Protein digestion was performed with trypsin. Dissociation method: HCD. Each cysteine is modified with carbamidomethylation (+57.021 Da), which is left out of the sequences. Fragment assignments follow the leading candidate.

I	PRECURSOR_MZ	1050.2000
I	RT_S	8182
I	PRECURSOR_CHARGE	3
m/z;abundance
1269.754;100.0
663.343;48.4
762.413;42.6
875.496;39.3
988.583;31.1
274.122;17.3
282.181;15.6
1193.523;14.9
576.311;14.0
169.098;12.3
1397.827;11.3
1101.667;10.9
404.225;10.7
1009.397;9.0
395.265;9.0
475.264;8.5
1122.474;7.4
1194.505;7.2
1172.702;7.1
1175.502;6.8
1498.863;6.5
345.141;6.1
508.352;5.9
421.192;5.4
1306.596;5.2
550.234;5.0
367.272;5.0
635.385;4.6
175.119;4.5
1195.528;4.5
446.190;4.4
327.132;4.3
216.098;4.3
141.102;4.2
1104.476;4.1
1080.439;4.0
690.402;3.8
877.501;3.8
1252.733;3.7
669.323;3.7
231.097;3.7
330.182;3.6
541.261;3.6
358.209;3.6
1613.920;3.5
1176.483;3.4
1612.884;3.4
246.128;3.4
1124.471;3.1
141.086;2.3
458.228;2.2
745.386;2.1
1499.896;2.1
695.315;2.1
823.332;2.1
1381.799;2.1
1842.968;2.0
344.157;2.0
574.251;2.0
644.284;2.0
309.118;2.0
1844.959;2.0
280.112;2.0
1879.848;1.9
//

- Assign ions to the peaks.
  175.119 y_1 +R, 404.225 y_3 +TQ, 475.264 y_4 +A, 576.311 y_5 +T, 663.343 y_6 +S, 762.413 y_7 +V, 875.496 y_8 +L, 988.583 y_9 +L, 1101.667 y_10 +L, 1172.702 y_11 +A, 1269.754 y_12 +P, 635.385 y_12^2, 1397.827 y_13 +Q, 1498.863 y_14 +T, 274.122 b_2 +LC, 421.192 b_3 +F, 550.234 b_4 +E, 823.332 b_7 +GSE, 1009.397 b_9 +AD, 1122.474 b_10 +L, 1193.523 b_11 +A, 1306.596 b_12 +L, 1879.848 b_17, 745.386 y_7-NH3, 1252.733 y_12-NH3, 690.402 y_13-H2O^2, 1104.476 b_10-H2O, 1175.502 b_11-H2O, 246.128 a_2, 141.102 internal PA-CO, 169.098 internal PA, 216.098 internal NT, 231.097 internal TE, 282.181 internal PAL, 327.132 internal TEN-H2O, 344.157 internal NTQ, 345.141 internal TEN, 395.265 internal PALL, 446.190 internal TENT, 458.228 internal LTEN, 508.352 internal PALLL

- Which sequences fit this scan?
  LCFEGSEADLALTENTQPALLLVSTATQR (confidence 0.99)